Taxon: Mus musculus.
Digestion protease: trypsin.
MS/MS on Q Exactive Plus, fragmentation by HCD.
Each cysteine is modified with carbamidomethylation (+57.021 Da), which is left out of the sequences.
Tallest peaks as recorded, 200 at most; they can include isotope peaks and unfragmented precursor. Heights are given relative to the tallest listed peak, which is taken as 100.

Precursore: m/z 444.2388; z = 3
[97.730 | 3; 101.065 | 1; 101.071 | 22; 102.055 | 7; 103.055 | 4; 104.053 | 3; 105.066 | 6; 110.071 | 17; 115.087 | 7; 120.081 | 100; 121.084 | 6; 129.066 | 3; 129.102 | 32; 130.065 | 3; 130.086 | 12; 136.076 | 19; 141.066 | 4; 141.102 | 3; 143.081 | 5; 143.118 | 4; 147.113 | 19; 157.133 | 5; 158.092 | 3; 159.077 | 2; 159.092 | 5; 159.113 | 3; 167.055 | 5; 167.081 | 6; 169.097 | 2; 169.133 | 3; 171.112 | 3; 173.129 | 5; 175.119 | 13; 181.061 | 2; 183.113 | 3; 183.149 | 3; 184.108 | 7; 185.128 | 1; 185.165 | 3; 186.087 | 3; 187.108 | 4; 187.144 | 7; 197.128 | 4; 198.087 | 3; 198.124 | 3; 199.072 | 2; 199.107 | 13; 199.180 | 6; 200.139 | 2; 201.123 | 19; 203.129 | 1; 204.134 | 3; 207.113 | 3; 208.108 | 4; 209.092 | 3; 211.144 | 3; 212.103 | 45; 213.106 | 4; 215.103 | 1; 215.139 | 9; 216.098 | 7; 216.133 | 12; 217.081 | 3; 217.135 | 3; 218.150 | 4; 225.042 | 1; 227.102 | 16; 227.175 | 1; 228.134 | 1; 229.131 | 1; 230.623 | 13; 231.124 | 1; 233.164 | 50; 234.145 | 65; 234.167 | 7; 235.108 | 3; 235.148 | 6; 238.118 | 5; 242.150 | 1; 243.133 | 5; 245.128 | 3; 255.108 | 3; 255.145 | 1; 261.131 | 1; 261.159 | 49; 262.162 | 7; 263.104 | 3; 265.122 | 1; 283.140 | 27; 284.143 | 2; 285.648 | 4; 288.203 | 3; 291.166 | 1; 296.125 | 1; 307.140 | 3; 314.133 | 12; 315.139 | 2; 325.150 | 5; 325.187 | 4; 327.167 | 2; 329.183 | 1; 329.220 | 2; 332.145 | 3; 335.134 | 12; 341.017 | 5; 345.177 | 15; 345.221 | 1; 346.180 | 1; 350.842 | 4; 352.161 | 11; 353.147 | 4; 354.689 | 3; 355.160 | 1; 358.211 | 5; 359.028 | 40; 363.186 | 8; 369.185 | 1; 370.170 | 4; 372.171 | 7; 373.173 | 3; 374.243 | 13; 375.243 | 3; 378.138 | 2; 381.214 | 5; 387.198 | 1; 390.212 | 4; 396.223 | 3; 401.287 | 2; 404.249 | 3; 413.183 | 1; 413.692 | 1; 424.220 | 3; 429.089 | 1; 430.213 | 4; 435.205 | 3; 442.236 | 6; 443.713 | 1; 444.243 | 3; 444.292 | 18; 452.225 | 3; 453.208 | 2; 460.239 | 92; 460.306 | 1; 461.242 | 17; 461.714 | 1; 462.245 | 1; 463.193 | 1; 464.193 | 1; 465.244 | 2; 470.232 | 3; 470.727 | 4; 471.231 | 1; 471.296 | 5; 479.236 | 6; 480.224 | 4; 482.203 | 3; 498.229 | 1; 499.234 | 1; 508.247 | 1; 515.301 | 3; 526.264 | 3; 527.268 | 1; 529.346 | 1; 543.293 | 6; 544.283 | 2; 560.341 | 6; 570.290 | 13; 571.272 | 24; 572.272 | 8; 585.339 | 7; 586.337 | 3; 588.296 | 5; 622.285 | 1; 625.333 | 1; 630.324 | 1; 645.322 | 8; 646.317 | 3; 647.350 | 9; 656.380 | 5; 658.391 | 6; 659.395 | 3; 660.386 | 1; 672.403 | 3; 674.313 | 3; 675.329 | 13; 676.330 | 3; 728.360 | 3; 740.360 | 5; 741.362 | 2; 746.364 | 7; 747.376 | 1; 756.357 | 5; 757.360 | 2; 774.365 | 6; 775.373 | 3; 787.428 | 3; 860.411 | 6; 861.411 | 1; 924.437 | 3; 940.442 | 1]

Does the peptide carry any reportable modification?
The answer is no.

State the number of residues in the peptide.
12 residues in total.

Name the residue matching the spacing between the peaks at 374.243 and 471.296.
Observed difference: 97.053. Matching residue: proline (P). Residue mass: 97.053.

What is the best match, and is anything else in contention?
FLIPNASQPESK
Conf.: 99%

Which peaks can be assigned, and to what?
101.071	immonium Q
102.055	immonium E
120.081	immonium F
121.084	immonium F+i
129.102	y1-H2O
130.086	y1-NH3
141.066	AS-H2O internal
147.113	y1
158.092	NA-CO internal
159.077	AS internal
183.149	IP-CO internal
184.108	PN-CO internal
186.087	NA internal
198.087	SQ-H2O internal
199.072	ES-H2O internal
199.107	PE-CO internal
199.180	LI-CO internal
209.092	PE-H2O internal
211.144	IP internal
212.103	PN internal
213.106	PN internal+i
216.098	SQ internal
216.133	y2-H2O
217.081	ES internal
217.135	y2-H2O+i
227.102	PE internal
227.175	LI internal
230.623	y4^2
231.124	y4^2+i
233.164	a2
234.145	y2
234.167	a2+i
235.148	y2+i
261.159	b2
262.162	b2+i
283.140	PNA internal
284.143	PNA internal+i
285.648	y5-H2O^2
296.125	PES-H2O internal
314.133	PES internal
315.139	PES internal+i
325.187	IPN internal
345.177	y3-H2O
346.180	y3-H2O+i
355.160	QPE internal
363.186	y3
370.170	PNAS internal
374.243	b3
396.223	IPNA internal
460.239	y4
461.242	y4+i
462.245	y4+2i
470.232	y9-H2O^2
470.727	y9-NH3^2
471.231	y9-NH3^2+i
471.296	b4
479.236	y9^2
498.229	PNASQ internal
570.290	y5-H2O
571.272	y5-NH3
572.272	y5-NH3+i
585.339	b5
588.296	y5
656.380	b6
675.329	y6
676.330	y6+i
728.360	y7-H2O
746.364	y7
860.411	y8
861.411	y8+i
940.442	y9-NH3

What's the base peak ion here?
The ion immonium F accounts for m/z 120.081: the immonium ion of phenylalanine.